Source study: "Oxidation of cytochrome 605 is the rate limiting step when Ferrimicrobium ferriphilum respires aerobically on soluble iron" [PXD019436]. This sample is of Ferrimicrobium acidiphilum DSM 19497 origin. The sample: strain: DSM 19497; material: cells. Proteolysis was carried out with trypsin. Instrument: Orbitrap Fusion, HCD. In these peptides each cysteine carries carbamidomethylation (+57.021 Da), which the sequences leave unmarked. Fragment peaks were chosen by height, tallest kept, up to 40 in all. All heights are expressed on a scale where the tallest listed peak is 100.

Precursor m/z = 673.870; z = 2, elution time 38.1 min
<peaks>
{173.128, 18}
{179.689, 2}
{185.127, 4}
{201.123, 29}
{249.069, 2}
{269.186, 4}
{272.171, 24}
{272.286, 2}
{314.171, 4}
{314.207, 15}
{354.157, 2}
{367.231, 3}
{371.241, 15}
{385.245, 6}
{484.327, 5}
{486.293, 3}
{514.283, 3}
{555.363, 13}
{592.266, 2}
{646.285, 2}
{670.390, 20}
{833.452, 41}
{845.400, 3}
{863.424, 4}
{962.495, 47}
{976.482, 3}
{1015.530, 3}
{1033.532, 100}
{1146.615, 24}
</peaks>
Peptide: SLIAQ(+0.98)YDALVPR
Assignment confidence: 0.99
Molecular formula: C61H99N15O19
Monoisotopic mass: 1345.7242 Da
Bond coverage: 9 of 11
Protein match: Neutral endopeptidase (pepO, A0A0D8FS07)
Taxon: Ferrimicrobium acidiphilum
Residues the ladder does not order: S1-L2, P11-R12
Peak annotations: 1033.532 -> y9, 962.495 -> y8, 833.452 -> y7, 201.123 -> b2, 1146.615 -> y10, 272.171 -> y2, 670.390 -> y6, 173.128 -> a2, 371.241 -> y3, 314.207 -> b3, 555.363 -> y5, 385.245 -> b4, 484.327 -> y4, 185.127 -> internal IA, 863.424 -> b8, 314.171 -> internal IAQ(+0.98), 1015.530 -> y9-H2O, 514.283 -> b5, 367.231 -> b4-H2O, 845.400 -> b8-H2O, 486.293 -> a5